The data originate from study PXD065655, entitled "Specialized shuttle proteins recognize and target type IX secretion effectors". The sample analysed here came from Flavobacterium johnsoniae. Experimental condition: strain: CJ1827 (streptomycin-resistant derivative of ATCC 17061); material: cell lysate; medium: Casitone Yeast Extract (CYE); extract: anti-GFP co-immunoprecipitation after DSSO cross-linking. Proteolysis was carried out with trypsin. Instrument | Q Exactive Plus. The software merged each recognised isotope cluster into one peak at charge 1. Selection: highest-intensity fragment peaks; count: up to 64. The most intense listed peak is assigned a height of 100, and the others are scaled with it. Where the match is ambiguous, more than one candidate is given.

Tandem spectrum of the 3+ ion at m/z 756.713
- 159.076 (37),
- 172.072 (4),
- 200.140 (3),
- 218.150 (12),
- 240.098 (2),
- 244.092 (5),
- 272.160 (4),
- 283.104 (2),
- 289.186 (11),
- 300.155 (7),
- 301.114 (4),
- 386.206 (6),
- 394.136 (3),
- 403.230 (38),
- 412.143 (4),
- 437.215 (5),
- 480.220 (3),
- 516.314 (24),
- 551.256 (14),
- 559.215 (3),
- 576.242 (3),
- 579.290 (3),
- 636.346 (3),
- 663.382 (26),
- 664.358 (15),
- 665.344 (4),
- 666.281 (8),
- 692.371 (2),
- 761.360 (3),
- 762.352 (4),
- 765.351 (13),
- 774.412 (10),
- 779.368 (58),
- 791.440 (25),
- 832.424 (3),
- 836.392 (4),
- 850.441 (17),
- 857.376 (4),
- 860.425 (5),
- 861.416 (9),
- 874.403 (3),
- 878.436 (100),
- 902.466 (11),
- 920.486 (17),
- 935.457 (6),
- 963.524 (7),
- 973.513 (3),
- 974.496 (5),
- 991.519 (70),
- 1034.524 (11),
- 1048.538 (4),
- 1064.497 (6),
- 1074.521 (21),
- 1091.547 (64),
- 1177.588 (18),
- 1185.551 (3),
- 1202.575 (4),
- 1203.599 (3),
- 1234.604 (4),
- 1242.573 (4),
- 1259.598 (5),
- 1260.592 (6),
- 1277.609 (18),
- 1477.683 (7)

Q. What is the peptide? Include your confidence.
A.
- LGEHNIDVLE(cam)GNEQFINAAK, probability 90%

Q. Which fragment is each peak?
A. 218.150: y2 +AK, 289.186: y3 +A, 403.230: y4 +N, 516.314: y5 +I, 663.382: y6 +F, 791.440: y7 +Q, 920.486: y8 +E, 1034.524: y9 +N, 1091.547: y10 +G, 1277.609: y11 +E(cam), 300.155: b3 +LGE, 437.215: b4 +H, 551.256: b5 +N, 779.368: b7 +ID, 878.436: b8 +V, 991.519: b9 +L, 1177.588: b10 +E(cam), 1234.604: b11 +G, 1477.683: b13 +NE, 200.140: y2-H2O, 386.206: y4-NH3, 774.412: y7-NH3, 902.466: y8-H2O, 1074.521: y10-NH3, 1259.598: y11-H2O, 1260.592: y11-NH3, 850.441: y15-H2O++, 761.360: b7-H2O, 860.425: b8-H2O, 861.416: b8-NH3, 973.513: b9-H2O, 974.496: b9-NH3, 272.160: a3, 963.524: a9, 172.072: internal-GN, 244.092: internal-E(cam)G, 283.104: internal-GNE-H2O, 301.114: internal-GNE, 480.220: internal-HNID

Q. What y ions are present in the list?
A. y2, y3, y4, y5, y6, y7, y8, y9, y10 and y11.

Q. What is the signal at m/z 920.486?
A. That peak, m/z 920.486, is y8: the last 8 residues (EQFINAAK), charge 1+.

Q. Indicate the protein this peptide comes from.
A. Trypsin (P00761, Sus scrofa), residues 58 to 77.

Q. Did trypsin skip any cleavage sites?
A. No site was missed.